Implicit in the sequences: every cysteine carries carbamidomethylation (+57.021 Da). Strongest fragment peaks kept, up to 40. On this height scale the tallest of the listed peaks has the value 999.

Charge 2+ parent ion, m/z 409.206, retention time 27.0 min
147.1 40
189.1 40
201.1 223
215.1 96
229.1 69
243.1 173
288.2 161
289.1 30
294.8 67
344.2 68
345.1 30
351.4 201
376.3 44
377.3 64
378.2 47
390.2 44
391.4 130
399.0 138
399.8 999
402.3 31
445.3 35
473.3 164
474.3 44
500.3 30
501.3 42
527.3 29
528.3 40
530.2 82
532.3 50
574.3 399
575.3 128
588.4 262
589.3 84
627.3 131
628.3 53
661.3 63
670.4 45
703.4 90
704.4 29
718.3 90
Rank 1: VGEEDIR
Assignment confidence: very likely
Could also be: none
Modifications: none
Matched intensity: 31%
Bonds covered: 4 of 6
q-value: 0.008
Neutral mass: 816.397 Da
Residues the ladder does not order: E4-D5, I6-R7
What each peak is:
mz,ion
288.2,y(2)
399.8,prec-H2O^2+
530.2,b(5)
532.3,y(4)
661.3,y(5)
718.3,y(6)

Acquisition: The sample derives from Thermaerobacillus caldiproteolyticus. Sample details: strain: 1A02591; material: culture supernatant (secretome); medium: casein medium (0.3% casein, 0.2% yeast extract, artificial seawater, pH 7.5); time: 12 h growth at 55°C; extract: TCA/acetone precipitated proteins, trypsin digest; genome: JAEILW000000000. Digestion: trypsin. Recorded with CID fragmentation (instrument: LTQ Orbitrap Elite). Low-resolution MS/MS; allow 0.5 m/z on fragment masses.